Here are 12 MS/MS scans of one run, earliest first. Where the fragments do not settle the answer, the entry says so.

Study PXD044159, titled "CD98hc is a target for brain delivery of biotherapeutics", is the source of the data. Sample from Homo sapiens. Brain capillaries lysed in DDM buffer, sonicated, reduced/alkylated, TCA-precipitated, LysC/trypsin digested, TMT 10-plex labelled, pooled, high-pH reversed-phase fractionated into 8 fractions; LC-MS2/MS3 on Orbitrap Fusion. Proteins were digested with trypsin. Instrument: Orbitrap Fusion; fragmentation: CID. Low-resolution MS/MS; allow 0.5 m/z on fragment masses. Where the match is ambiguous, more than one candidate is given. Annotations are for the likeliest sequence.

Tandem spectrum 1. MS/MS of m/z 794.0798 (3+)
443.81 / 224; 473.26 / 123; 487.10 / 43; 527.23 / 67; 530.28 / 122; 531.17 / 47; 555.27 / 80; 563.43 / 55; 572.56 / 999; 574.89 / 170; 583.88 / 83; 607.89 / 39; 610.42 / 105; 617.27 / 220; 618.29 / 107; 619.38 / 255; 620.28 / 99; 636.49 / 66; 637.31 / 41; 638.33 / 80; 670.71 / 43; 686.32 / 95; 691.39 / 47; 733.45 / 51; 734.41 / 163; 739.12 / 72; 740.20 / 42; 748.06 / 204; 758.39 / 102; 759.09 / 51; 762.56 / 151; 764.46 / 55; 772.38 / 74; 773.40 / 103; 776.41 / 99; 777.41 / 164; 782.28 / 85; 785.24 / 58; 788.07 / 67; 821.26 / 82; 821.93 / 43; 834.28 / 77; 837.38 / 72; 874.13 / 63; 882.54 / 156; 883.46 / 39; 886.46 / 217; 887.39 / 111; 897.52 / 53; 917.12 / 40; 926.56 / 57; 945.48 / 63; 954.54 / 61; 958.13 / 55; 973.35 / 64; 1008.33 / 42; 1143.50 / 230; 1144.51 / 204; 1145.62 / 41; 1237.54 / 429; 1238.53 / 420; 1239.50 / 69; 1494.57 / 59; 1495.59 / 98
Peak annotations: 443.81 y7++ | 473.26 y2 | 530.28 y3 | 531.17 y3 13C | 572.56 y10++ | 574.89 b11-H2O++ | 583.88 b11++ | 607.89 y11++ | 610.42 b12-H2O++ | 617.27 y4 | 618.29 y4 13C | 619.38 b12++ | 636.49 y12++ | 748.06 b15++ | 772.38 y15++ | 773.40 y6 | 837.38 b7 | 882.54 b18++ | 886.46 y7 | 887.39 y7 13C | 945.48 b20-H2O++ | 954.54 b20++ | 973.35 y8 | 1008.33 b9 | 1143.50 y10 | 1144.51 y10 13C | 1237.54 b12 | 1238.53 b12 13C | 1494.57 b15
Candidate sequences:
1) [+229.1629]-DGPP[+15.9949]GPAGNTGAP[+15.9949]GSP[+15.9949]GVSGPK[+229.1629] - 0.65
2) other - 0.35

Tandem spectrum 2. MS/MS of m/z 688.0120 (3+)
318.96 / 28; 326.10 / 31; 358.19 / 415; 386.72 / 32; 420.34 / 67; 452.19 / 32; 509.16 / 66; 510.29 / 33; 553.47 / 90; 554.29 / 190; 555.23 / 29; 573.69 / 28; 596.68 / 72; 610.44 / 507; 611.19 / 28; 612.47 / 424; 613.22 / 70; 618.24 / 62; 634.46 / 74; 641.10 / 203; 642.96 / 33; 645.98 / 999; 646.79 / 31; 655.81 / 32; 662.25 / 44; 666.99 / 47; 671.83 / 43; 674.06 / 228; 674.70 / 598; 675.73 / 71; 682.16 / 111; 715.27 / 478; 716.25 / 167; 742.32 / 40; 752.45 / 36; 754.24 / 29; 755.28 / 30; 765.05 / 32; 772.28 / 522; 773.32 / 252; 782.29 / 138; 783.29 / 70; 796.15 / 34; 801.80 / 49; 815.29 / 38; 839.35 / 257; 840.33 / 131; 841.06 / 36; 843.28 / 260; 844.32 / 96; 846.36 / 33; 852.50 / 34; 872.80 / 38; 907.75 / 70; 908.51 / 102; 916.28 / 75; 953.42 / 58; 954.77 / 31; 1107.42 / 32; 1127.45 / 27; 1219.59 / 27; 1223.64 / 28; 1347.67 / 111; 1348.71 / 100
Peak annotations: 358.19 y7++ | 386.72 y8++ | 553.47 b10++ | 554.29 b4 | 555.23 b4 13C | 610.44 b11++ | 612.47 y13++ | 618.24 y6 | 641.10 y14++ | 645.98 b12++ | 674.70 b13++ | 682.16 p-H2O+++ | 715.27 y7 | 716.25 y7 13C | 754.24 y8-H2O | 772.28 y8 | 773.32 y8 13C | 782.29 b6 | 839.35 b7 | 840.33 b7 13C | 843.28 y9 | 844.32 y9 13C | 908.51 a8 | 1219.59 b11 | 1223.64 y13 | 1347.67 b13 | 1348.71 b13 13C
Candidate sequences:
1) [+229.1629]-GPP[+15.9949]GPMGPP[+15.9949]GLAGPP[+15.9949]GESGR - 0.35
2) other - 0.65

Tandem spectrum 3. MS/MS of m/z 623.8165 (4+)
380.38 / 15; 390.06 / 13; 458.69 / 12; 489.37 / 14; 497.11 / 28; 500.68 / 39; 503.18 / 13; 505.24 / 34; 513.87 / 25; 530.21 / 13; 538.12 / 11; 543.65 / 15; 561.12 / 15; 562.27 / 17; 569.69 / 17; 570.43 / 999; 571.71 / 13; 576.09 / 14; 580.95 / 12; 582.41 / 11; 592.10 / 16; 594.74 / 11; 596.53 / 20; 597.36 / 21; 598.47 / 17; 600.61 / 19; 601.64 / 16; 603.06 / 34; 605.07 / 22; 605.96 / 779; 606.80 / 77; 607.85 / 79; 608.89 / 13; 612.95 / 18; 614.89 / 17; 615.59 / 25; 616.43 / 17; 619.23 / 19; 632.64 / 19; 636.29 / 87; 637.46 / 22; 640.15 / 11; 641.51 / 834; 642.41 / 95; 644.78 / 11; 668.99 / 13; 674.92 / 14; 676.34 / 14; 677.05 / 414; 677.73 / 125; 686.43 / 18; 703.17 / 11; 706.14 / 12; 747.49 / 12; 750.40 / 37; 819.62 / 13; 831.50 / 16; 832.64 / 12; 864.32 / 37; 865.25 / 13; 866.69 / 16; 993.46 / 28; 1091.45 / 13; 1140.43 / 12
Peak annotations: 500.68 y13+++ | 513.87 y8++ | 570.43 y9++ | 605.96 y10++ | 636.29 b3 | 637.46 b3 13C | 641.51 y11++ | 677.05 y12++ | 677.73 b10++ | 750.40 y13++ | 864.32 b5 | 865.25 b5 13C | 993.46 b6
Candidate sequences:
1) [+229.1629]-MQFPMEM[+15.9949]AAAP[+15.9949]GRP[+15.9949]GPP[+15.9949]GK[+229.1629] - 0.45
2) [+229.1629]-MQFPMEM[+15.9949]AAAP[+15.9949]GRP[+15.9949]GP[+15.9949]PGK[+229.1629] - 0.10
3) [+229.1629]-MQFPMEM[+15.9949]AAAP[+15.9949]GRPGP[+15.9949]P[+15.9949]GK[+229.1629] - 0.05
4) [+229.1629]-MQFPMEM[+15.9949]AAAPGRP[+15.9949]GP[+15.9949]P[+15.9949]GK[+229.1629] - 0.05
5) other - 0.35

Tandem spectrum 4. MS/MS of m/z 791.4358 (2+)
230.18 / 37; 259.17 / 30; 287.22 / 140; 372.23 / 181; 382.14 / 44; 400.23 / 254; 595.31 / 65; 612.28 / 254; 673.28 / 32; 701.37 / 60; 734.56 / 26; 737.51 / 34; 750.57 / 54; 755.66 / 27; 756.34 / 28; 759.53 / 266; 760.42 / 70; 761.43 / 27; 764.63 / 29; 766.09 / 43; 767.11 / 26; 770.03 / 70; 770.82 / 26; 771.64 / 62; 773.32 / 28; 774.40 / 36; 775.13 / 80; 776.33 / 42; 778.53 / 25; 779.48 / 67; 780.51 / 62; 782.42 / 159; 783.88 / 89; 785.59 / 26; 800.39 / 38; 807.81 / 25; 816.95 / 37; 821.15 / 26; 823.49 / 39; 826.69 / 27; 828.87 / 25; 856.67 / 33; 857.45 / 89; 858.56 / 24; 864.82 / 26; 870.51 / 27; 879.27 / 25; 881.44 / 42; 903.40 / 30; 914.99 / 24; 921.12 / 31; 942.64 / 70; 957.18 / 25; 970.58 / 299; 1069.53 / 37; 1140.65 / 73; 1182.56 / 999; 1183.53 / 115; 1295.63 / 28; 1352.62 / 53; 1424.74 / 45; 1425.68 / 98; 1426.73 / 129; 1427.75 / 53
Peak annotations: 259.17 a1 | 287.22 b1 | 372.23 a2 | 400.23 b2 | 595.31 y6-NH3 | 612.28 y6 | 701.37 b5 | 782.42 y8 or b6-H2O | 800.39 b6 | 857.45 b7 | 858.56 b7 13C | 881.44 y9 | 970.58 b8 | 1069.53 y11 | 1140.65 b10 | 1182.56 y12 | 1183.53 y12 13C | 1295.63 y13
Candidate sequences:
1) [+229.1629]-GIP[+15.9949]GMVGLP[+15.9949]GPP[+15.9949]GR - 0.70
2) other - 0.30

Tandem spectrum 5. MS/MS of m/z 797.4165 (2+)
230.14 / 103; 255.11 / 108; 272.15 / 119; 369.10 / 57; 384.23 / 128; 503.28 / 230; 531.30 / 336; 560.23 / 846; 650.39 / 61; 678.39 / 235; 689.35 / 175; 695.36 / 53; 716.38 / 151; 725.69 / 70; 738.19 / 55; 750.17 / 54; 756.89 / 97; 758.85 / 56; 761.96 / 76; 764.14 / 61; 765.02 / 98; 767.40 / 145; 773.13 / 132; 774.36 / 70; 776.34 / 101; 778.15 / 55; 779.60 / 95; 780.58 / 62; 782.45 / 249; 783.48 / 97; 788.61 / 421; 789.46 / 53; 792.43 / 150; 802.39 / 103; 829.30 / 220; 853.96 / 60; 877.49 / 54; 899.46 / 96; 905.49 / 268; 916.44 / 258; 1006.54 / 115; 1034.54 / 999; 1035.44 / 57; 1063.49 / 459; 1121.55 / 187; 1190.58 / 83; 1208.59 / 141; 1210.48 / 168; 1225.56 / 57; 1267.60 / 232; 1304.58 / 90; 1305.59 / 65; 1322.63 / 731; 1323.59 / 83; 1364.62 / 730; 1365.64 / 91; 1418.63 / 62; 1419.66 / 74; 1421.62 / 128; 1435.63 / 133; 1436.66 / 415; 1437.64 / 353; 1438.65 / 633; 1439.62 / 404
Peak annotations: 255.11 y2-NH3 | 272.15 y2 | 369.10 y3-NH3 | 384.23 b2 | 503.28 a3 | 531.30 b3 | 560.23 y5 | 650.39 a4 | 678.39 b4 | 689.35 y6 | 788.61 p-H2O++ | 792.43 b5 | 802.39 y7 | 877.49 a6 | 899.46 y8-NH3 | 905.49 b6 | 916.44 y8 | 1006.54 a7 | 1034.54 b7 | 1035.44 b7 13C | 1063.49 y9 | 1121.55 b8 | 1190.58 b9-H2O | 1208.59 b9 | 1210.48 y10 | 1267.60 y11 | 1304.58 b10-H2O | 1322.63 b10 | 1323.59 b10 13C | 1419.66 b11
Candidate sequences:
1) [+229.1629]-PGFFNLESSNPR - 0.99
Modified residues: a TMT 6/10/11-plex tag on the N-terminus
Elemental formula: C69[13C]4H109N18[15N]O21
Calculated mass: 1592.8150 Da
Share of listed intensity explained: 57%

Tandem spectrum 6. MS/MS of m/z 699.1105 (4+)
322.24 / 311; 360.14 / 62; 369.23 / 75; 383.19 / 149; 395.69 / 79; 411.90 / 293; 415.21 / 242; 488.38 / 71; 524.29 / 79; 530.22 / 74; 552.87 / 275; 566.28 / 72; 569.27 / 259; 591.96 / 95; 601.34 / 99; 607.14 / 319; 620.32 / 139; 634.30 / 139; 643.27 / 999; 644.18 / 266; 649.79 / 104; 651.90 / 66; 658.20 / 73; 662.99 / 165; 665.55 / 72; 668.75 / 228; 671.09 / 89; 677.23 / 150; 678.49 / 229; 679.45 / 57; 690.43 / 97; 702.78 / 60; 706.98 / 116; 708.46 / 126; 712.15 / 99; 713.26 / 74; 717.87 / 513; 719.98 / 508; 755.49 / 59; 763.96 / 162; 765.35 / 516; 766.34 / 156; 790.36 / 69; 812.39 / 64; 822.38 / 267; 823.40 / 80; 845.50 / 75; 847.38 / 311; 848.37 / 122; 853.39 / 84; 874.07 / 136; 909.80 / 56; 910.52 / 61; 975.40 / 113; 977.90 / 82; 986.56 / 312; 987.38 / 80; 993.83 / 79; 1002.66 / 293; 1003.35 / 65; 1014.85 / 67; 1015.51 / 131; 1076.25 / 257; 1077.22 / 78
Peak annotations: 322.24 y6++ | 360.14 y3 | 395.69 y7++ | 415.21 b2 | 488.38 y9++ | 530.22 y5 | 569.27 b4 | 643.27 y6 | 644.18 y6 13C | 678.49 y13++ | 706.98 y14++ | 719.98 b13++ | 763.96 y15++ | 765.35 b6 | 766.34 b6 13C | 790.36 y7 | 822.38 b7 | 823.40 b7 13C | 845.50 y16++ | 847.38 y8 | 848.37 y8 13C | 853.39 b16++ | 874.07 y17++ | 975.40 y9 | 986.56 y19++ | 1002.66 b19++ | 1014.85 y20++ | 1076.25 b20++
Candidate sequences:
1) [+229.1629]-GQPGPVGPQGYNGPP[+15.9949]GLQGFP[+15.9949]GLQGR - 0.70
2) other - 0.30

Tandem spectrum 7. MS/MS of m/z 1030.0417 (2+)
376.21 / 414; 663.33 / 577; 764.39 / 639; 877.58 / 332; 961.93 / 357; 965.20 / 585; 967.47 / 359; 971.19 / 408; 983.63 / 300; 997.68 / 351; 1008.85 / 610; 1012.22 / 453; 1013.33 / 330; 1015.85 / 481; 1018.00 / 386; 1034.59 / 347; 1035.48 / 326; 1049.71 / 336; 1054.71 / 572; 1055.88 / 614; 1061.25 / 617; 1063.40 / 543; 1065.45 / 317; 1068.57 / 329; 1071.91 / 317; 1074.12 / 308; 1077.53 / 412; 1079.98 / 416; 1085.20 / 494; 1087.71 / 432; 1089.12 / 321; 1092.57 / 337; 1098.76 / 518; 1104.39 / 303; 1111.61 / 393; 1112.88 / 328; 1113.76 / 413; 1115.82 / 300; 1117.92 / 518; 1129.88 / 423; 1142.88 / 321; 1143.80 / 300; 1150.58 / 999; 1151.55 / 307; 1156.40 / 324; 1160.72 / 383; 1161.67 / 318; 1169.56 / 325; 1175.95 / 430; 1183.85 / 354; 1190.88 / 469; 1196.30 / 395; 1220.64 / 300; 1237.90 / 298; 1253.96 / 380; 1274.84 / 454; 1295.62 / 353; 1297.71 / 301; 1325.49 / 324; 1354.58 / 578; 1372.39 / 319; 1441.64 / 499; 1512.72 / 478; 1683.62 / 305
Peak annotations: 376.21 y1 | 663.33 y4 | 764.39 y5 | 877.58 y6 | 1063.40 y8 | 1150.58 y9 | 1151.55 y9 13C | 1295.62 b13 | 1297.71 y10 | 1354.58 y11 | 1441.64 y12 | 1512.72 y13
Candidate sequences:
1) IFASQASGFSDALTGMVK[+229.1629] - 0.99
Modified residues: a TMT 6/10/11-plex tag on K18
Elemental formula: C89[13C]4H148N21[15N]O28S
Calculated mass: 2058.0659 Da
Share of listed intensity explained: 23%

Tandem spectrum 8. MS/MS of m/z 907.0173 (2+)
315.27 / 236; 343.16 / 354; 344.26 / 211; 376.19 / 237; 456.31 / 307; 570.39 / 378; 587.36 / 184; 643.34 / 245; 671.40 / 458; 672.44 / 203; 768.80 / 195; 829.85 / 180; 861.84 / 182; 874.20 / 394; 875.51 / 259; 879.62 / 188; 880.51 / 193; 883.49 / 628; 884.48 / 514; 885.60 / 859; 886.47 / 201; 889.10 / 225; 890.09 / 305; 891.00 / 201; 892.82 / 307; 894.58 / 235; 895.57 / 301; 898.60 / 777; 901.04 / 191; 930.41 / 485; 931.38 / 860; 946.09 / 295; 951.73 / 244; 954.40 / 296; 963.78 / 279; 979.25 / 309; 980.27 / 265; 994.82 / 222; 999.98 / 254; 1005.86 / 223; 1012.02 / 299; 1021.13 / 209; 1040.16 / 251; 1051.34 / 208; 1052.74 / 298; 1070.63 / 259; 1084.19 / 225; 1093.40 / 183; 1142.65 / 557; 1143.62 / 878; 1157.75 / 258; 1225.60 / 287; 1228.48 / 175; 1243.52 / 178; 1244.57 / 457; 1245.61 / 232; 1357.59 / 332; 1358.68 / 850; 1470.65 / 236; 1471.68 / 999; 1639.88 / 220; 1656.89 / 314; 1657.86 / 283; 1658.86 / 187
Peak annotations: 315.27 a1 | 343.16 b1 | 456.31 b2 | 570.39 b3 | 643.34 a4 | 671.40 b4 | 672.44 b4 13C | 883.49 b6 | 930.41 y8 | 1142.65 y10 | 1225.60 y11-H2O | 1243.52 y11 | 1357.59 y12 | 1470.65 y13
Candidate sequences:
1) [+229.1629]-ILNTPN[+0.9840]C[+57.0215]ALQIVAR - 0.55
2) other - 0.45

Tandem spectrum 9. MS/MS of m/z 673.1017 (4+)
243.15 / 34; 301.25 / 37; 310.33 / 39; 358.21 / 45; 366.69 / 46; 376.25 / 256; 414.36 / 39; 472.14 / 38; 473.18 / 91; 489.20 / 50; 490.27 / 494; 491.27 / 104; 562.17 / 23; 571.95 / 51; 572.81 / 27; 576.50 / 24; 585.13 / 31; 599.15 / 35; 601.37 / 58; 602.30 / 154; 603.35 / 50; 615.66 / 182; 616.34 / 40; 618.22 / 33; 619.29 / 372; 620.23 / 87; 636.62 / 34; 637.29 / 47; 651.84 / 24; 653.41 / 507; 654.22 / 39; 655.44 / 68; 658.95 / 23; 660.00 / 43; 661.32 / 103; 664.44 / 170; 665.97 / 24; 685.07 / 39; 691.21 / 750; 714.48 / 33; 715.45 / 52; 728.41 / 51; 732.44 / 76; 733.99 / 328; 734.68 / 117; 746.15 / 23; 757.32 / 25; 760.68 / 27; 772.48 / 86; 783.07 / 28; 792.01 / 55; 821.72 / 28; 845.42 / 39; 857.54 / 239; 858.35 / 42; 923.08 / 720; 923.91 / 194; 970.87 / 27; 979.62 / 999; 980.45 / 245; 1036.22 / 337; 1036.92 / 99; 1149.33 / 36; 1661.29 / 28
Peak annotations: 310.33 y3++ | 366.69 y4++ | 376.25 y1 | 473.18 y2-NH3 | 490.27 y2 | 491.27 y2 13C | 601.37 y3-H2O | 602.30 y3-NH3 | 603.35 y3-NH3 13C | 615.66 y14+++ | 619.29 y3 | 620.23 y3 13C | 714.48 y4-H2O | 715.45 y4-NH3 | 728.41 b4-H2O | 732.44 y4 | 792.01 b12++ | 857.54 b13++ | 923.08 y14++ or b14++ | 979.62 b15++ | 1036.22 b16++
Candidate sequences:
1) [+229.1629]-QTWTVQNN[+0.9840]GHSVMMLLENK[+229.1629] - 0.45
2) [+229.1629]-QTWTVQ[+0.9840]NNGHSVMMLLENK[+229.1629] - 0.40
3) [+229.1629]-QTWTVQN[+0.9840]NGHSVMMLLENK[+229.1629] - 0.05

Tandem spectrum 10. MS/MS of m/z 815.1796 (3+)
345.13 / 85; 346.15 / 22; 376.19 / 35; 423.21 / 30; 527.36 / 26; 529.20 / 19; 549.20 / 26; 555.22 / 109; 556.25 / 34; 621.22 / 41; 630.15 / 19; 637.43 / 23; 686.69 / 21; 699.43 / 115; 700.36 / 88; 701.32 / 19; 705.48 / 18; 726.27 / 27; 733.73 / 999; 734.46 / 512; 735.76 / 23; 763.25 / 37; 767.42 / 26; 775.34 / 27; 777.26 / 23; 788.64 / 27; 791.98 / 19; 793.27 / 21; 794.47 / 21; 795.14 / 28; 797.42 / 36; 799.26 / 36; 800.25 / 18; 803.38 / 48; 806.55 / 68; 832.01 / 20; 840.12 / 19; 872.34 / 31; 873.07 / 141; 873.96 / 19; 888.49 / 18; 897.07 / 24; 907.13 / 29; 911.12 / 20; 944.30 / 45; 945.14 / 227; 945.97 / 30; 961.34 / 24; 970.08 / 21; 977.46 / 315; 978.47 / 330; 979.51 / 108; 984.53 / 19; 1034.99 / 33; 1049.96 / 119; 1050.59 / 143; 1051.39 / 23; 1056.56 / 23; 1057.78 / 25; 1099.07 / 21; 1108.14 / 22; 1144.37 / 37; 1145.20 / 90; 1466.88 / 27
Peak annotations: 345.13 b1 | 376.19 y1 | 527.36 a3 | 555.22 b3 | 556.25 b3 13C | 699.43 y4 | 733.73 y9++ | 873.07 b12++ | 945.14 y13++ | 977.46 b7 | 978.47 b14++ | 1050.59 y15++ | 1466.88 y9
Candidate sequences:
1) [+229.1629]-DPLPPLDPQ[+0.9840]AIK[+229.1629]PILK[+229.1629] - 0.85
2) other - 0.15
Modified residues: a TMT 6/10/11-plex tag on the N-terminus, deamidation on Q9, a TMT 6/10/11-plex tag on K12 and a TMT 6/10/11-plex tag on K16
Elemental formula: C107[13C]12H198N21[15N]3O29
Calculated mass: 2442.5070 Da
Share of listed intensity explained: 55%

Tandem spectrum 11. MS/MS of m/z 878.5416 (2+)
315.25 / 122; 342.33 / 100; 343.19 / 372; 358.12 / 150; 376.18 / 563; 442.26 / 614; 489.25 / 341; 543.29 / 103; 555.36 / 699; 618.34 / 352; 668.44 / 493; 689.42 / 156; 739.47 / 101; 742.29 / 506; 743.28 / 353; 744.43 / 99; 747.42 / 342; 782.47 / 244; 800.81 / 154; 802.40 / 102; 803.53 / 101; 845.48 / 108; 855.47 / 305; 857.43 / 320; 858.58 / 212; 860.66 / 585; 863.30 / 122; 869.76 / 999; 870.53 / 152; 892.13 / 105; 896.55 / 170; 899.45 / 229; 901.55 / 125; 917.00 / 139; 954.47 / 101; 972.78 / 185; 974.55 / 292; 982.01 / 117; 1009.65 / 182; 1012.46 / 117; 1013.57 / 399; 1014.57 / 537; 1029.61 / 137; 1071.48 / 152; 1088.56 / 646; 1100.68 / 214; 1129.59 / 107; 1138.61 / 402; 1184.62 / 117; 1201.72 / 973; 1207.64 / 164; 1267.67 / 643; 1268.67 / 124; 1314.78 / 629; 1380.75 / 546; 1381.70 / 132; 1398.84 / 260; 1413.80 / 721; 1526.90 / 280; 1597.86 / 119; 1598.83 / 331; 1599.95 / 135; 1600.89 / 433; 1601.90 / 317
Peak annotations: 358.12 b1 | 376.18 y1 | 489.25 y2 | 543.29 b3 | 618.34 y3 | 689.42 y4 | 802.40 y5 | 855.47 b6 | 869.76 p-H2O++ | 901.55 y6 | 954.47 b7 | 1029.61 y7 | 1100.68 y8 | 1138.61 b9 | 1267.67 b10 | 1268.67 b10 13C | 1380.75 b11 | 1381.70 b11 13C | 1398.84 y11
Candidate sequences:
1) [+229.1629]-QANIAQVLAELK[+229.1629] - 0.99
Modified residues: a TMT 6/10/11-plex tag on the N-terminus and a TMT 6/10/11-plex tag on K12
Elemental formula: C73[13C]8H140N18[15N]2O22
Calculated mass: 1755.0660 Da
Share of listed intensity explained: 30%
Peptide ends: one end was not made by the enzyme

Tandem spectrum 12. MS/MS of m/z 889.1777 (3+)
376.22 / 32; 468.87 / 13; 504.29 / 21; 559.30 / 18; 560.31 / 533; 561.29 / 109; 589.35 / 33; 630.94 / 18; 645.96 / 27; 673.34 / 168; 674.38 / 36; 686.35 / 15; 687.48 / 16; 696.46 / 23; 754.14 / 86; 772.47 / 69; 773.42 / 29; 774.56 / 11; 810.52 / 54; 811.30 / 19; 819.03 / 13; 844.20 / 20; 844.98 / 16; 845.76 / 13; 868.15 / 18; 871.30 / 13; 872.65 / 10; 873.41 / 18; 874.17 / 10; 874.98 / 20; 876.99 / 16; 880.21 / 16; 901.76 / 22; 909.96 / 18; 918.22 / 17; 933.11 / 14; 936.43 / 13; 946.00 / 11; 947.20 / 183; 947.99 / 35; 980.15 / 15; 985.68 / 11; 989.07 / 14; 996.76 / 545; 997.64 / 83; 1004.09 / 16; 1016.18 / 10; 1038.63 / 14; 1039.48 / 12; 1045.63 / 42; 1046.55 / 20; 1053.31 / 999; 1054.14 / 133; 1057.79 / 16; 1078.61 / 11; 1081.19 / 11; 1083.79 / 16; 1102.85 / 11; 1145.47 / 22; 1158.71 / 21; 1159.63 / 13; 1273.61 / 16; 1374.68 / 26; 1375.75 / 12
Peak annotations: 376.22 y1 | 504.29 b9++ | 560.31 y3 | 561.29 y3 13C | 589.35 b11++ | 645.96 b12++ | 673.34 y4 | 674.38 y4 13C | 696.46 b13++ | 754.14 b14++ | 772.47 y5 | 810.52 b15++ | 947.20 b17++ | 996.76 b18++ | 1045.63 y7 | 1046.55 y7 13C | 1053.31 b19++ | 1158.71 y8 | 1374.68 y10 | 1375.75 y10 13C
Candidate sequences:
1) [+229.1629]-AAEGAGLHALGITDLC[+57.0215]LVLPSK[+229.1629] selected as M+1 - 0.99
Modified residues: a TMT 6/10/11-plex tag on the N-terminus, carbamidomethylation on C16 and a TMT 6/10/11-plex tag on K22
Elemental formula: C113[13C]8H204N28[15N]2O34S
Calculated mass: 2663.5086 Da
Share of listed intensity explained: 78%